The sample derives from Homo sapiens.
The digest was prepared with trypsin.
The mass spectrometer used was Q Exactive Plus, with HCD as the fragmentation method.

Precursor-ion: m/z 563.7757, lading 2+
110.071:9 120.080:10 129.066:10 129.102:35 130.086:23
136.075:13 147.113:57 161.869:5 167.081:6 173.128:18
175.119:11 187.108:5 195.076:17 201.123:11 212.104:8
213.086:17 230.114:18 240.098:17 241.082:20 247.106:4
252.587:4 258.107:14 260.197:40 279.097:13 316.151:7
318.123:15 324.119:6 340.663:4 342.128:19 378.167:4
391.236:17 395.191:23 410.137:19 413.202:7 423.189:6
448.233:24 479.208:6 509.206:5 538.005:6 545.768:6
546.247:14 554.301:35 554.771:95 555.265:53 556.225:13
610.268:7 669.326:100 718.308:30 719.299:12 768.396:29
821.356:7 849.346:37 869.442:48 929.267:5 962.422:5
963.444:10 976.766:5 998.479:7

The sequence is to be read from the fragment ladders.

At charge 2+, a precursor m/z of 563.7757 gives a neutral mass of 1125.537 Da.

y series, C-terminal end first, starting from the mass of water plus a proton (19.018):
y1 147.113: +128.095 = K
y2 260.197: +113.084 = L/I
y3 391.236: +131.039 = M
y4 554.301: +163.065 = Y
y5 669.326: +115.025 = D
y6 768.396: +99.070 = V
y7 869.442: +101.046 = T
y8 998.479: +129.037 = E
Gap between the last y ion and the whole peptide (MH+): 128.07 = Q

QETVDYMIK matches; calculated mass 1125.538 Da. The steps do not tell L from I, so the letters chosen there are not shown by the ladders.

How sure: 99%
Ion assignments: y1-H2O (129.102), y1-NH3 (130.086), imm Y (136.075), y1 (147.113), internal TV-CO (173.128), internal TV (201.123), a2 (230.114), b2-H2O (240.098), b2-NH3 (241.082), b2 (258.107), y2 (260.197), internal DY (279.097), internal TVD (316.151), b3-NH3 (342.128), internal VDY (378.167), y3 (391.236), internal DYM (410.137), internal VDYM (509.206), y4 (554.301), precursor-H2O++ (554.771), precursor-NH3++ (555.265), b5-NH3 (556.225), y5 (669.326), b6-H2O (718.308), y6 (768.396), b7-H2O (849.346), y7 (869.442), b8-H2O (962.422), y8 (998.479)